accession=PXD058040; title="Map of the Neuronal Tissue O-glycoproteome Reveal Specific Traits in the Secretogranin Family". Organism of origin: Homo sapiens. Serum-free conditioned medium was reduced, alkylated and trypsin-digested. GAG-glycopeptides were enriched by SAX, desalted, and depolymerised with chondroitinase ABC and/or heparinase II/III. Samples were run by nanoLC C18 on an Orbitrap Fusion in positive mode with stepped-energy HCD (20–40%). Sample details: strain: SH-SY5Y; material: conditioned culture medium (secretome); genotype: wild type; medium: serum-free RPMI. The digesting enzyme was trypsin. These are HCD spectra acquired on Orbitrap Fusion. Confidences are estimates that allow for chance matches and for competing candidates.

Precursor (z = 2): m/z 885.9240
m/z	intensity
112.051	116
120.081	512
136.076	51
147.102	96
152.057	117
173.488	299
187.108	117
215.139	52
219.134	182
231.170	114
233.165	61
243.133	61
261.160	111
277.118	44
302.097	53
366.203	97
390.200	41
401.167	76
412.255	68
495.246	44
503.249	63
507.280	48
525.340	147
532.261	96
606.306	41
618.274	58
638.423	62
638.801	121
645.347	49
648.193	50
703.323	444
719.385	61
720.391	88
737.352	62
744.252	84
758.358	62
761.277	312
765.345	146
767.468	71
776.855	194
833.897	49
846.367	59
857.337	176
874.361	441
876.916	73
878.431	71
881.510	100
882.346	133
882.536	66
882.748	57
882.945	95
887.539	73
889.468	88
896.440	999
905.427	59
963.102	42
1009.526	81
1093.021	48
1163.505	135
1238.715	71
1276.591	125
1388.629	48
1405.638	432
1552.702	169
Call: LEGLTDEFEELEFLS
Certainty: 99%
Could also be: none close
Modified residues: none
Chemical formula: C80H119N15O30
Theoretical neutral mass: 1769.8247 Da
Error: +4.9 ppm
Intensity explained: 25%
Bond coverage: 7 of 14
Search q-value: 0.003
Protein match: Acidic leucine-rich nuclear phosphoprotein 32 family member A (ANP32A, P39687)
Cleavage: one end was not made by the enzyme
Ion assignments: 219.134 -> y2; 366.203 -> y3; 495.246 -> y4; 243.133 -> b2; 758.358 -> b7; 905.427 -> b8; 1163.505 -> b10; 1276.591 -> b11; 1405.638 -> b12; 1552.702 -> b13; 215.139 -> a2; 876.916 -> prec-H2O++; 390.200 -> internal-LEF; 120.081 -> Imm-F